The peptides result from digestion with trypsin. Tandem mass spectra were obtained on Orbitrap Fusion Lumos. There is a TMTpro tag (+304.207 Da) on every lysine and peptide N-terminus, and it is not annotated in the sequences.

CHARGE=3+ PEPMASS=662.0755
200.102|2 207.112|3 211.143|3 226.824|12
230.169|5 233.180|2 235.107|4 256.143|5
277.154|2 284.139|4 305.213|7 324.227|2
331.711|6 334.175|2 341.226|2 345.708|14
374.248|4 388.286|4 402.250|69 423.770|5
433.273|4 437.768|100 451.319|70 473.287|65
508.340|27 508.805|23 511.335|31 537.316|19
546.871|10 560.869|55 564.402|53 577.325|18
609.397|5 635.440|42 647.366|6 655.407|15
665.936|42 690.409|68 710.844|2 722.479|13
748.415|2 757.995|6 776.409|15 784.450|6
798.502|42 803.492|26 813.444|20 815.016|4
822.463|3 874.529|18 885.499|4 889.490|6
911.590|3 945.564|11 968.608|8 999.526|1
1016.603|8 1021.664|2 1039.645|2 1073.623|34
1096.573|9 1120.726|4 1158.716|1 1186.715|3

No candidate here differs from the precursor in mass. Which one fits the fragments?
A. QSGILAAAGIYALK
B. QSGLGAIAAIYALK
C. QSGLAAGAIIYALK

The answer is A.

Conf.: near certain
Marked peaks: 200.102 internal-AAG; 305.213 whole tag; 334.175 internal-GIY; 433.273 b1; 451.319 y1; 564.402 y2; 577.325 b3; 635.440 y3; 690.409 b4; 798.502 y4; 803.492 b5; 874.529 b6; 911.590 y5; 945.564 b7; 968.608 y6; 1016.603 b8; 1039.645 y7; 1073.623 b9; 1158.716 a10; 1186.715 b10
Probable second peptide in the scan: KAVNVPLLANMTEFGK [z=4] - 508.340 y2; 655.407 y3; 784.450 y4; 885.499 y5; 1021.664 b4; 1120.726 b5